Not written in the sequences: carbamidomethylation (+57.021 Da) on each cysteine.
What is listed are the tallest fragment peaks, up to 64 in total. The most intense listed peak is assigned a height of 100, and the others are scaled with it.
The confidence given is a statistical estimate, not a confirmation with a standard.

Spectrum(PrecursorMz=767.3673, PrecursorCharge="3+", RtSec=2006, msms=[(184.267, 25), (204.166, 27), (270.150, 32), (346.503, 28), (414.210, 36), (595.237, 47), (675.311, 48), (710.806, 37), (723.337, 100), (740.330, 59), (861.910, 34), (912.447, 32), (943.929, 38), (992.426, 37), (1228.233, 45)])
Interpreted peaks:
414.210 b3
723.337 b12-NH3++
861.910 b14-H2O++
943.929 y16++
992.426 b16++
Hits:
1. YIHTHAAM(ox)LHRDDYENAVK 0.60
Neutral mass: 2299.080 Da

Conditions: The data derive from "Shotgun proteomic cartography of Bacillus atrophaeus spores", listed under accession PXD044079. Origin (species): Bacillus atrophaeus ATCC 9372. Recorded for this sample: strain: ATCC 9372; material: spores; extract: SDS-PAGE single band, trypsin digest. Digestion was done with trypsin. The spectra were recorded on Q Exactive HF.